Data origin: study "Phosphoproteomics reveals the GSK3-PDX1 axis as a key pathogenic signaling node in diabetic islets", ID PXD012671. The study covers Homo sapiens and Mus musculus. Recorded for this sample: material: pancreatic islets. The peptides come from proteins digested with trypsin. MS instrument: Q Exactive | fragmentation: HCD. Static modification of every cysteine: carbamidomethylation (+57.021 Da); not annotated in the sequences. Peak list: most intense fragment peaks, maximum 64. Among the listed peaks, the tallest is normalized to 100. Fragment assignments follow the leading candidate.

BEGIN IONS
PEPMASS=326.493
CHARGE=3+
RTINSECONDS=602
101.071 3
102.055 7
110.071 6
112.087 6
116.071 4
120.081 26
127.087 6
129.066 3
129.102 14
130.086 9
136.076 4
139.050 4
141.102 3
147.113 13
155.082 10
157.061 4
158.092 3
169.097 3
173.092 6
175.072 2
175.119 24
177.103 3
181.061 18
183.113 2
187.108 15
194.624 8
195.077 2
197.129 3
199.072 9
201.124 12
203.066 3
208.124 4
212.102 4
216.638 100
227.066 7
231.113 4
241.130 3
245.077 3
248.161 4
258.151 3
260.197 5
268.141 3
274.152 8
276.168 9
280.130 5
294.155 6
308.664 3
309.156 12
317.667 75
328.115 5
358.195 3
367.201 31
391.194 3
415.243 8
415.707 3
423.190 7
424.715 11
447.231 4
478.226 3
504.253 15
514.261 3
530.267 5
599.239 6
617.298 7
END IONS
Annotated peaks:
317.667,y5++
367.201,y6++
175.119,y1
309.156,y5-NH3++
274.152,y4++
227.066,b2-H2O
102.055,imm E
617.298,y5-NH3
112.087,imm R-NH3
530.267,y4-NH3
358.195,y6-H2O++
308.664,y5-H2O++
158.092,y1-NH3
245.077,b2
Proposed peptide: DEVSESRR
Certainty: high, 95%
Modifications: none
Theoretical neutral mass: 976.4574 Da
Matched intensity: 32%
Cleavages seen: 4 of 7
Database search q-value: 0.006
Precursor neutral mass: 976.457 Da